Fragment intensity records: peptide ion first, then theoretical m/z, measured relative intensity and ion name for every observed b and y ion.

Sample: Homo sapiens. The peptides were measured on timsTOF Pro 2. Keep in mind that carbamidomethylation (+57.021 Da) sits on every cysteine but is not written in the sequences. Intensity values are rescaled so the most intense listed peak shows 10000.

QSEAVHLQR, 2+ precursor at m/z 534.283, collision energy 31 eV
* 416.262, 6357 (y3)
* 553.320, 6069 (y4)
* 652.389, 10000 (y5)
* 723.426, 6357 (y6)
* 852.469, 3237 (y7)
* 939.501, 4739 (y8)

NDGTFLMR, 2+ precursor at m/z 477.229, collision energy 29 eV
* 306.159, 10000 (y2)
* 419.243, 6094 (y3)
* 535.215, 8125 (b5)
* 566.312, 6719 (y4)
* 667.360, 8540 (y5)
* 724.381, 5781 (y6)
* 839.408, 4480 (y7)

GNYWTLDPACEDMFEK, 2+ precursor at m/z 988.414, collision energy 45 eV
* 335.135, 6084 (b3)
* 423.224, 6294 (y3)
* 521.214, 4614 (b4)
* 622.262, 8462 (b5)
* 735.346, 10000 (b6)
* 850.373, 5176 (b7)
* 958.365, 4546 (y7)
* 1126.454, 5522 (y9)
* 1241.481, 4336 (y10)
* 1354.565, 5176 (y11)
* 1455.613, 4895 (y12)

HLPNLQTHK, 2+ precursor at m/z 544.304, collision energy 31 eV
* 385.219, 4590 (y3)
* 462.246, 628 (b4)
* 513.278, 2898 (y4)
* 703.389, 2898 (b6)
* 740.405, 3333 (y6)
* 804.436, 4058 (b7)
* 837.458, 10000 (y7)
* 950.542, 4348 (y8)

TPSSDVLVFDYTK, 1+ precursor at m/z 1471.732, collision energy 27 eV
* 673.319, 9707 (y5)
* 799.420, 4707 (b8)
* 984.540, 6616 (y8)
* 1061.515, 5220 (b10)
* 1224.578, 10000 (b11)